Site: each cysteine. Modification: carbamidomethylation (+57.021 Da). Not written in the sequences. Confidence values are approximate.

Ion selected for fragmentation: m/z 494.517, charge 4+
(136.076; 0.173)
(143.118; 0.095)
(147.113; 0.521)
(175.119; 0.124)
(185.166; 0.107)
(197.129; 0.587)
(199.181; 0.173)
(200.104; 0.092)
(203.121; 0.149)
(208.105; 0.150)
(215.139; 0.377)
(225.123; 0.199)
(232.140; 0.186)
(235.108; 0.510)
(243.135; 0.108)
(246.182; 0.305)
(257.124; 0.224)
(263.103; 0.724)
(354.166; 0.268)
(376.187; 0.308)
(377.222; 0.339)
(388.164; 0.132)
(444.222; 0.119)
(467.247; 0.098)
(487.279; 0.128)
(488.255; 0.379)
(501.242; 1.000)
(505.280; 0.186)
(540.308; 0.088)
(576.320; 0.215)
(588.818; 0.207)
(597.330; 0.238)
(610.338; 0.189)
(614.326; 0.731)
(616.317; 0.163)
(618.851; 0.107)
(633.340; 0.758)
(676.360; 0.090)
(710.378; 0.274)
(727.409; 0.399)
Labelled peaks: 147.113 [y(1)+ +K]; 246.182 [y(2)+ +V]; 377.222 [y(3)+ +M]; 505.280 [y(4)+ +Q]; 576.320 [y(5)+ +A]; 633.340 [y(6)+ +G]; 243.135 [b(2)+ +EI]; 467.247 [b(12)+++]; 488.255 [y(4)-NH3+]; 616.317 [y(6)-NH3+]; 225.123 [b(2)-H2O+]; 354.166 [b(3)-H2O+]; 710.378 [b(6)-H2O+]; 540.308 [b(9)-H2O++]; 597.330 [b(10)-H2O++]; 215.139 [a(2)+]; 200.104 [AQ internal]; 257.124 [GAQ internal]; 388.164 [MGAQ internal]
Rank 1: EIELKDKLQNMGAQMVK
How sure: high
Modified residues: none
Calculated mass: 1974.0278 Da
Intensity explained: 44%
Bonds covered: 7 of 16
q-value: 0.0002
Measured neutral mass: 1974.039 Da
Order not shown by the fragments: E1-I2, E3-M11

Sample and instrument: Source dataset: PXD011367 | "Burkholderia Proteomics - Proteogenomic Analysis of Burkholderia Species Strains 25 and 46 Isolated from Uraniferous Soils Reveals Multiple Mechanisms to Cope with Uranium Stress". The sample originates from Burkholderia sp. H5.7(2011). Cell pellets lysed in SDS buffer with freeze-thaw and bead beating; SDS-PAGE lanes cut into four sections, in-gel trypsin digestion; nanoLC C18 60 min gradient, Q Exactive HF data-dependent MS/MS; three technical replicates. Conditions of this sample: strain: SRS-46; genome: SAMN08567954; material: cells; treatment: uranyl nitrate; dose: 1000 µM uranium; time: 1 day; medium: 4 M medium with 0.04% yeast extract. The enzyme used for digestion was trypsin.